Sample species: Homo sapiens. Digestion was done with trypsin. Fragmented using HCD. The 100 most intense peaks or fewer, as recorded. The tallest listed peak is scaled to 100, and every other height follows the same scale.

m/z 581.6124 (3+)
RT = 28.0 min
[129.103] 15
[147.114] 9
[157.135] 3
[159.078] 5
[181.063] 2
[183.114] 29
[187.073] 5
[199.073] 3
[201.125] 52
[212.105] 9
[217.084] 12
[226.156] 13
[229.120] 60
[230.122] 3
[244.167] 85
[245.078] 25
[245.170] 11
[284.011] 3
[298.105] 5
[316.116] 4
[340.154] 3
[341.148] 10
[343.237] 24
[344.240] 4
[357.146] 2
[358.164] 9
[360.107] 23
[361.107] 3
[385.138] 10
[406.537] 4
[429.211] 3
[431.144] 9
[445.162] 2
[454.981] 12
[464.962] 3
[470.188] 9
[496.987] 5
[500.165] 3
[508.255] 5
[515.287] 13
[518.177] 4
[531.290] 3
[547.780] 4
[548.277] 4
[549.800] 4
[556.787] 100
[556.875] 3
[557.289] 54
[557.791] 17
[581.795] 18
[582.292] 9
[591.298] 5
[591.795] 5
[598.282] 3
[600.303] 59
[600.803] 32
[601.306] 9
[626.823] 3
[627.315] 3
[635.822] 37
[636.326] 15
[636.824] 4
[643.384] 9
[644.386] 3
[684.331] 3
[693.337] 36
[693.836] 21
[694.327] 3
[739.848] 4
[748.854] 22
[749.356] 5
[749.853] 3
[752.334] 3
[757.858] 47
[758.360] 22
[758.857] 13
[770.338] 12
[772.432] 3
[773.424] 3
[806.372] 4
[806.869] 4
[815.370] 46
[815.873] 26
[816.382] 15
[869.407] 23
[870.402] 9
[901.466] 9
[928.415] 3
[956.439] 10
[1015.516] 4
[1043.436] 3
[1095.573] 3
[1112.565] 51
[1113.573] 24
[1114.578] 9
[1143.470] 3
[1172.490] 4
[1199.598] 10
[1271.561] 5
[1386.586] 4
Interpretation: LDEDASPNEEKGDVPK 99%
Mods: none
Precursor mass error: +8.4 ppm
Matched intensity: 84%
Cleavages seen: 14 of 15
Protein's organism: Homo sapiens
Measured neutral mass: 1741.815 Da
Stretches of unproven order: G12-D13
Fragment assignments:
- y1-H2O+, 129.10
- y1+, 147.11
- int AS, 159.08
- int DA, 187.07
- a2+, 201.13
- int PN, 212.11
- int DE-CO, 217.08
- y2-H2O+, 226.16
- b2+, 229.12
- b2+ M+1, 230.12
- y2+, 244.17
- int DE, 245.08
- y2+ M+1, 245.17
- int EDA-H2O, 298.11
- int EDA, 316.12
- b3-H2O+, 340.15
- int PNE, 341.15
- y3+, 343.24
- y3+ M+1, 344.24
- b3+, 358.16
- int DED, 360.11
- int DED M+1, 361.11
- int DEDA, 431.14
- int PNEE, 470.19
- y9++, 508.26
- y5+, 515.29
- y10-H2O++, 547.78
- y10-H2O++ M+1, 548.28
- y10++, 556.79
- y10++ M+1, 557.29
- y10++ M+2, 557.79
- y11-H2O++, 591.30
- y11-H2O++ M+1, 591.80
- y11++, 600.30
- y11++ M+1, 600.80
- y11++ M+2, 601.31
- y12-H2O++, 626.82
- y12-NH3++, 627.32
- y12++, 635.82
- y12++ M+1, 636.33
- y12++ M+2, 636.82
- y6+, 643.38
- y6+ M+1, 644.39
- y13-H2O++, 684.33
- y13++, 693.34
- y13++ M+1, 693.84
- y14-H2O++, 748.85
- y14-H2O++ M+1, 749.36
- y14-H2O++ M+2, 749.85
- y14++, 757.86
- y14++ M+1, 758.36
- y14++ M+2, 758.86
- y7+, 772.43
- y15-H2O++, 806.37
- y15-H2O++ M+1, 806.87
- y15++, 815.37
- y15++ M+1, 815.87
- y15++ M+2, 816.38
- y8+, 901.47
- y9+, 1015.52
- y10+, 1112.57
- y10+ M+1, 1113.57
- y10+ M+2, 1114.58
- y11+, 1199.60